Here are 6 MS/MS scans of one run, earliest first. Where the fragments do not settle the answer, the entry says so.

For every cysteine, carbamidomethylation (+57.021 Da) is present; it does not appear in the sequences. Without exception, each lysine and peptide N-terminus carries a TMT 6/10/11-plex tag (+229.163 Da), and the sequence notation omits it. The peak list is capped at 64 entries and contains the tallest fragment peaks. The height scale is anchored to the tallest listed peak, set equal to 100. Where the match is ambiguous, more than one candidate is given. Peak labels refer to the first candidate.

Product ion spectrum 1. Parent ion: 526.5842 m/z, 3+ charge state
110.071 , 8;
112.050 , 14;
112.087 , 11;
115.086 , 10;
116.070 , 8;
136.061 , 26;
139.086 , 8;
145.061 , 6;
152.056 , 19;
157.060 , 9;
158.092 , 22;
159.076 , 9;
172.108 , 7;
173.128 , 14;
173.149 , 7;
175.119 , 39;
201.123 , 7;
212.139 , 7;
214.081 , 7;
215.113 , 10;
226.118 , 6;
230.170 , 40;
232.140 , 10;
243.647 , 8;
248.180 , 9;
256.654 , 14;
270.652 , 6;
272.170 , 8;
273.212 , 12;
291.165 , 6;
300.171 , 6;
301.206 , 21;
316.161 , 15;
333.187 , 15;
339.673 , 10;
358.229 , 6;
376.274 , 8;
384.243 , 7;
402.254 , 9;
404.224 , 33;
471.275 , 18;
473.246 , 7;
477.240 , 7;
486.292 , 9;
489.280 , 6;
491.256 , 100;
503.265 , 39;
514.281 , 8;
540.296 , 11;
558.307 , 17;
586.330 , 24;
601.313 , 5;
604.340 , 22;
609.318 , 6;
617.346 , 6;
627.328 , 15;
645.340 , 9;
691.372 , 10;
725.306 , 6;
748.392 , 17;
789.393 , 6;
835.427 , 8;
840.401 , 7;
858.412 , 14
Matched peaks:
y1 +R: 175.12
y2 +G: 232.14
y3 +T: 333.19
y4 +A: 404.22
y5 +S: 491.26
y6 +L: 604.34
y7 +S: 691.37
y8 +G: 748.39
y9 +S: 835.43
b1 +A: 301.21
b2 +T: 402.25
y1-17: 158.09
y2-17: 215.11
y3-17: 316.16
y5-18: 473.25
y6-18: 586.33
b2-18: 384.24
b3-18: 471.28
b4-98: 558.31
b5-98: 645.34
b5-18: 725.31
b7-98: 789.39
a1: 273.21
int(SG): 145.06
int(SA): 159.08
int(SL-28): 173.13
int(SL): 201.12
imm R-17: 112.09
tag ion: 230.17
Peptide call: ATSS[Phospho]SSGSLSATGR
Match confidence: about even
Competing matches: ATS[Phospho]SSSGSLSATGR (less likely); ATSSS[Phospho]SGSLSATGR (less likely)
Protein match: Lamin-B2 (LMNB2, Q03252)
Precursor neutral mass: 1576.731 Da

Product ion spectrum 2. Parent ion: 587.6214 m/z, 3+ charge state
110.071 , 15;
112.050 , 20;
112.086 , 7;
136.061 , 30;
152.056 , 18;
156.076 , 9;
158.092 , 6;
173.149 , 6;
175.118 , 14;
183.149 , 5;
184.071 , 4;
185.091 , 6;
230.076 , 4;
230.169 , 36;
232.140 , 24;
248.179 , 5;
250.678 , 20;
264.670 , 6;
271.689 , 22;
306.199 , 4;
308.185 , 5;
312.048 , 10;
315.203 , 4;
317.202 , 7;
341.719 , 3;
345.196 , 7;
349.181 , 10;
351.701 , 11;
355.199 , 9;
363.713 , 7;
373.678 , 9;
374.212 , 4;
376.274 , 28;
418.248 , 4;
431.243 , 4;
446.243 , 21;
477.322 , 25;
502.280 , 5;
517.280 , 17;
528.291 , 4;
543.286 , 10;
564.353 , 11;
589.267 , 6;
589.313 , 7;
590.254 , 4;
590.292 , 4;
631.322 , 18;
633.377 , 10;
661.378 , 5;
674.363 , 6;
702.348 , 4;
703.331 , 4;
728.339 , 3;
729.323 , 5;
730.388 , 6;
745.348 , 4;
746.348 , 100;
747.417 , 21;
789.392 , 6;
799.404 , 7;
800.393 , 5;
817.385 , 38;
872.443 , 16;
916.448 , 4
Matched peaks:
y1 +K: 376.27
y2 +T: 477.32
y3 +S: 564.35
b1 +S: 317.20
b2 +E: 446.24
b3 +A: 517.28
b4 +N: 631.32
b5 +D: 746.35
b6 +A: 817.39
b7 +V: 916.45
y4-98: 633.38
y5-98: 747.42
y5-98^2+: 374.21
b5-18: 728.34
b5-17: 729.32
a2: 418.25
a6: 789.39
int(ND): 230.08
tag ion: 230.17
Peptide call: SEANDAVNS[Phospho]STK
Match confidence: almost certain
Competing matches: n/a
Theoretical neutral mass: 1759.8395 Da
Precursor error: +1.6 ppm
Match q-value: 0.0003
Protein match: Protein CASC3 (CASC3, O15234)
Precursor neutral mass: 1759.842 Da

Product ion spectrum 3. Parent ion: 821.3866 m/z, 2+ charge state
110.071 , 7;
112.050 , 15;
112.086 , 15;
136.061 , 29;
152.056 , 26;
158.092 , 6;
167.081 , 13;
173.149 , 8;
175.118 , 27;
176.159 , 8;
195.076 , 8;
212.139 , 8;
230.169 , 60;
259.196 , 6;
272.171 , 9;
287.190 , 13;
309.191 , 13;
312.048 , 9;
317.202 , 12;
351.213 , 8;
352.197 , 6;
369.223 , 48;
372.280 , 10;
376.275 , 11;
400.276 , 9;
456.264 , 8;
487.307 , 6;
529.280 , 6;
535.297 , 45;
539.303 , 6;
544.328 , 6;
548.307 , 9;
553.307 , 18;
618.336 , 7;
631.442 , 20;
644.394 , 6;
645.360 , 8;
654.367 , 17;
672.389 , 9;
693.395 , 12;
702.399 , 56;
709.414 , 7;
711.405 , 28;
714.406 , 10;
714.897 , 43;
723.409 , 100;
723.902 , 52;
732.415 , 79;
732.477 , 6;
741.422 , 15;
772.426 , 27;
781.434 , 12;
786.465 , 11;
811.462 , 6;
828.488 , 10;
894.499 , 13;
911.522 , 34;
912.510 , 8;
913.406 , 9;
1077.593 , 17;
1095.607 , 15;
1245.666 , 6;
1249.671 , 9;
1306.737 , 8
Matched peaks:
y1 +R: 175.12
y2 +P: 272.17
y3 +P: 369.22
b1 +G: 287.19
b2 +L: 400.28
b3 +S: 487.31
b4 +G: 544.33
b5 +Q: 672.39
b6 +R: 828.49
y1-17: 158.09
y3-18: 351.21
y3-17: 352.20
y5-98: 535.30
b6-17: 811.46
b7-98: 911.52
b7-98^2+: 456.26
a1: 259.20
a2: 372.28
a5: 644.39
imm R-17: 112.09
tag ion: 230.17
Peptide call: GLSGQRT[Phospho]PS[Phospho]PPR
Match confidence: almost certain
Competing matches: n/a
Theoretical neutral mass: 1640.7640 Da
Precursor error: -3.2 ppm
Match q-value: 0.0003
Protein match: Rootletin (CROCC, Q5TZA2)
Precursor neutral mass: 1640.759 Da

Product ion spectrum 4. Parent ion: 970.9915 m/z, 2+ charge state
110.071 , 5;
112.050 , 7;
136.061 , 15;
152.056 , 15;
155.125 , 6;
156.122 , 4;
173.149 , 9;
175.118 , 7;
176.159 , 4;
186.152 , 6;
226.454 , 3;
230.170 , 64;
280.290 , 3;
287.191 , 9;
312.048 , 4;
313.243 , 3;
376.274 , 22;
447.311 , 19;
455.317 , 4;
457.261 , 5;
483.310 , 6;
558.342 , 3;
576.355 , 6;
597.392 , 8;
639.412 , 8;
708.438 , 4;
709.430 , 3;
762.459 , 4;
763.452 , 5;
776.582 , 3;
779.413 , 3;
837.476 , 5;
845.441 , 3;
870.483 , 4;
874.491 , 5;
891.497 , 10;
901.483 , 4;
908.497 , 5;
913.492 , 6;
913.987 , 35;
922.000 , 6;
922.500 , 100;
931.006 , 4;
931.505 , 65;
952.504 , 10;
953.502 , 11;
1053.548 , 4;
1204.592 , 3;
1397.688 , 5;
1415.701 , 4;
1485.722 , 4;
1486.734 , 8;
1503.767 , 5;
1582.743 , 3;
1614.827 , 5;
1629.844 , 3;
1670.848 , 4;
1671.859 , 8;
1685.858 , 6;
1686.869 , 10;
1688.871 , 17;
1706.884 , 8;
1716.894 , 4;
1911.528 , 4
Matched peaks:
y1 +K: 376.27
y2 +A: 447.31
y3 +E: 576.36
y5 +SV: 762.46
y6 +E: 891.50
b1 +G: 287.19
b3 +PV: 483.31
b4 +R: 639.41
y3-18: 558.34
y9-98: 1204.59
b5-98: 708.44
b6-98: 837.48
b7-98: 952.50
a3: 455.32
precursor-98^2+: 922.00
tag ion: 230.17
b7-98 13C: 953.50
Peptide call: GPVRS[Phospho]EDESVEAK
Match confidence: almost certain
Competing matches: n/a
Theoretical neutral mass: 1939.9658 Da
Precursor error: +1.4 ppm
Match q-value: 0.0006
Protein match: Histone-lysine N-methyltransferase 2B (KMT2B, Q9UMN6)
Precursor neutral mass: 1939.968 Da

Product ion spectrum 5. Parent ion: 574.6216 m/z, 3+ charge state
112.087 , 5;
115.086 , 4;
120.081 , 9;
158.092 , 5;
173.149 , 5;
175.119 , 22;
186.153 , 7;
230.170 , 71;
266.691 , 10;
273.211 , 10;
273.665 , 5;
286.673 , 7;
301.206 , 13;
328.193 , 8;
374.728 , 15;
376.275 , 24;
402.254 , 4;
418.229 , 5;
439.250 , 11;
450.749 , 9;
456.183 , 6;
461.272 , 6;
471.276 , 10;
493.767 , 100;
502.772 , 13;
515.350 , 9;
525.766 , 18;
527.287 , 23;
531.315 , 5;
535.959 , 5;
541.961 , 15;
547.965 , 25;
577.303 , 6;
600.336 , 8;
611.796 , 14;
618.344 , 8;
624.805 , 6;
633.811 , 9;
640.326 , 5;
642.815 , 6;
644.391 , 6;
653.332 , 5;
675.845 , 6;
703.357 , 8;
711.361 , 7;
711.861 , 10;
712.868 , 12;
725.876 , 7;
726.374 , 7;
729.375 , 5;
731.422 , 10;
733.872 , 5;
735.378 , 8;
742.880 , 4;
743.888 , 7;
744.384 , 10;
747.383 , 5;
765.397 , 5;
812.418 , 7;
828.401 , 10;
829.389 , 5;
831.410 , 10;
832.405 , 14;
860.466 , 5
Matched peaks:
y1 +K: 376.28
y2^2+ +R: 266.69
y4^2+ +SE: 374.73
y5^2+ +E: 439.25
y7^2+ +FE: 577.30
b1 +A: 301.21
b2 +T: 402.25
y2-17: 515.35
y3-17: 644.39
y4-17: 731.42
y5-17: 860.47
b3-98: 471.28
b4-98: 618.34
b5-98: 747.38
b9-98^2+: 624.81
a1: 273.21
precursor-98^3+: 541.96
imm R-17: 112.09
imm F: 120.08
tag ion: 230.17
Peptide call: ATS[Phospho]FEESERK
Match confidence: almost certain
Competing matches: n/a
Theoretical neutral mass: 1720.8439 Da
Precursor error: -0.5 ppm
Protein match: Rho GTPase-activating protein 29 (ARHGAP29, Q52LW3)
Precursor neutral mass: 1720.843 Da

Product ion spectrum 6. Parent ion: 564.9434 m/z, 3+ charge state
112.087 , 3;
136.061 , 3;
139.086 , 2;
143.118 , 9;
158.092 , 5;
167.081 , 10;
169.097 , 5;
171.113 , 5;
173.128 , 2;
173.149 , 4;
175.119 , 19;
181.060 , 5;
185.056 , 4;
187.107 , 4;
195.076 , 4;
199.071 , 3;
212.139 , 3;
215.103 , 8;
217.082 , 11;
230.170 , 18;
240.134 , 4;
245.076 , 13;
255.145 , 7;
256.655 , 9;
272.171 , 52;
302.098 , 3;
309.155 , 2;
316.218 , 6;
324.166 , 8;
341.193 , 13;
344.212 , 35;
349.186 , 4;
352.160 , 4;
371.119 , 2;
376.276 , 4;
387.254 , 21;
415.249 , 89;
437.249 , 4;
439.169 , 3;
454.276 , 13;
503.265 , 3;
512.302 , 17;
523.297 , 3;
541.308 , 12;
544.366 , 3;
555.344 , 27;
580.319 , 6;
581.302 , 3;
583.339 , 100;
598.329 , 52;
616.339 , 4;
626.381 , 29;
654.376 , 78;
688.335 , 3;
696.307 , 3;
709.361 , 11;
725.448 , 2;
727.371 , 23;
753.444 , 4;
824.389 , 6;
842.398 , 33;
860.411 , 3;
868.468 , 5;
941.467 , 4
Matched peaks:
y1 +R: 175.12
y2 +P: 272.17
y3 +S[Phospho]: 439.17
y6 +GSI: 696.31
b1 +N: 344.21
b2 +A: 415.25
b3 +P: 512.30
b4 +A: 583.34
b5 +A: 654.38
b6 +V: 753.44
b7 +D: 868.47
y1-17: 158.09
y2-17: 255.15
y3-98: 341.19
y4-98: 454.28
y5-98: 541.31
y6-98: 598.33
y7-98: 727.37
y8-98: 842.40
y9-98: 941.47
a1: 316.22
a2: 387.25
a4: 555.34
a5: 626.38
a6: 725.45
int(AV-28): 143.12
int(AP): 169.10
int(AV): 171.11
int(VD-28): 187.11
int(VD): 215.10
int(DE-28): 217.08
int(APA): 240.13
int(DE): 245.08
int(DEG): 302.10
imm R-17: 112.09
tag ion: 230.17
Peptide call: NAPAAVDEGSIS[Phospho]PR
Match confidence: almost certain
Competing matches: n/a
Theoretical neutral mass: 1691.8083 Da
Precursor error: +0.1 ppm
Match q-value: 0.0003
Protein match: DNA excision repair protein ERCC-5 (ERCC5, P28715)
Precursor neutral mass: 1691.808 Da

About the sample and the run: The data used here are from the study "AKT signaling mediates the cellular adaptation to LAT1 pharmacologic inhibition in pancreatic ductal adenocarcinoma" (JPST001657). The sample was taken from Homo sapiens. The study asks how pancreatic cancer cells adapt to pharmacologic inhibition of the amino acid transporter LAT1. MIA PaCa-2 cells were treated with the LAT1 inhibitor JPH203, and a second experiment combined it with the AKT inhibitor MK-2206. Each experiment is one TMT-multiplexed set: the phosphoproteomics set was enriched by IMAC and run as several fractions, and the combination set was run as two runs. Cell lysates digested, labelled with tandem mass tags, phosphopeptides enriched by immobilized metal affinity chromatography (stepwise elution fractions); LC-MS/MS on a Q Exactive with MS2-based TMT quantitation. Digestion of the proteins employed trypsin. The measurements were made on Q Exactive.